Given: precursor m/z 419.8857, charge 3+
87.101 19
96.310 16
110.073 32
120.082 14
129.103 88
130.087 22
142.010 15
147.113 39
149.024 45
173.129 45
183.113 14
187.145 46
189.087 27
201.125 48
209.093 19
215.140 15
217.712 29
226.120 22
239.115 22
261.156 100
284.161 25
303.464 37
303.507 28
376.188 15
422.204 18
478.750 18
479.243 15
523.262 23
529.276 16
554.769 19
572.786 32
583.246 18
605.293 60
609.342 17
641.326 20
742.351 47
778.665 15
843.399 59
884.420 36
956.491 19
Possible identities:
* ISTLTHTQDNK [very strong, 99%]
PTMs: none
Elemental formula: C52H88N16O20
Calculated monoisotopic mass: 1256.6361 Da
Precursor mass error: -0.6 ppm
Share of listed intensity explained: 66%
Bond coverage: 9 of 10
Observed mass: 1256.635 Da
Order taken from the database: T7-Q8
Labelled peaks: imm H = 110.073, y1-H2O = 129.103, y1-NH3 = 130.087, y1 = 147.113, a2 = 173.129, b2-H2O = 183.113, int. TL-CO = 187.145, int. ST = 189.087, b2 = 201.125, int. TL = 215.140, int. TH = 239.115, y2 = 261.156, b3-H2O = 284.161, y3 = 376.188, y7(2+) = 422.204, y8(2+) = 478.750, y9(2+) = 529.276, y10(2+) = 572.786, y5 = 605.293, y6 = 742.351, y7 = 843.399, y8 = 956.491

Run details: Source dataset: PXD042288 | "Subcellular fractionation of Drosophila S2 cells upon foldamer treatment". The specimen is from Drosophila melanogaster. Enzyme: trypsin. Instrument = Q Exactive HF; fragmentation = HCD.